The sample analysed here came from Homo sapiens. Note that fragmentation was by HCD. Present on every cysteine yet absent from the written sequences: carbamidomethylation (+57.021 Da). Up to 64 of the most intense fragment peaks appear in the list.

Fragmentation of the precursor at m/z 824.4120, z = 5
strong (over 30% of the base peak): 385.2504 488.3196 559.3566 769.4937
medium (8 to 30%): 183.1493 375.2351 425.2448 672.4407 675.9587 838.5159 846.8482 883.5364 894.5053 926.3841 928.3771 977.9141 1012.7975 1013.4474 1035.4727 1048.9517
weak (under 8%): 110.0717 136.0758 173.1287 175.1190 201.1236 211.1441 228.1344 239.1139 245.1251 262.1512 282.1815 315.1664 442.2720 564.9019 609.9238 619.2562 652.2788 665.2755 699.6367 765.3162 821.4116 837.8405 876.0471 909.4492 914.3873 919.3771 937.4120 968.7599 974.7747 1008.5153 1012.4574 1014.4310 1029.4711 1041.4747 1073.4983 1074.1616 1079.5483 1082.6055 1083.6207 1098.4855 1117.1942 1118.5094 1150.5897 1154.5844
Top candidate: HTGEESVADHHEAEYYVAAVYEHPSILSLNPLALISR
ID confidence: near certain
PTMs: none
Theoretical neutral mass: 4117.0181 Da
Error: +1.3 ppm
Bonds covered: 21 of 36
Source protein: Biotinidase (BTD, P43251)
Location: 43-79
Taxon: Homo sapiens
Peaks accounted for:
- 175.1190: y1+
- 262.1512: y2+
- 375.2351: y3+
- 488.3196: y4+
- 559.3566: y5+
- 672.4407: y6+
- 769.4937: y7+
- 385.2504: y7++
- 883.5364: y8+
- 442.2720: y8++
- 1082.6055: y20++
- 239.1139: b2+
- 926.3841: b9+
- 665.2755: b12++
- 765.3162: b14++
- 846.8482: b15++
- 564.9019: b15+++
- 928.3771: b16++
- 619.2562: b16+++
- 977.9141: b17++
- 652.2788: b17+++
- 675.9587: b18+++
- 1048.9517: b19++
- 699.6367: b19+++
- 1098.4855: b20++
- 974.7747: b26+++
- 1012.4574: b27+++
- 1041.4747: b28+++
- 1117.1942: b30+++
- 245.1251: y2-NH3+
- 837.8405: b15-H2O++
- 919.3771: b16-H2O++
- 173.1287: int(SI-CO)
- 183.1493: int(PL-CO)
- 201.1236: int(SI)
- 211.1441: int(PL)
- 228.1344: int(LN)
- 282.1815: int(PLA)
- 315.1664: int(SLN)
- 110.0717: immonium H
- 136.0758: immonium Y
- 1012.7975: b27+++ 13C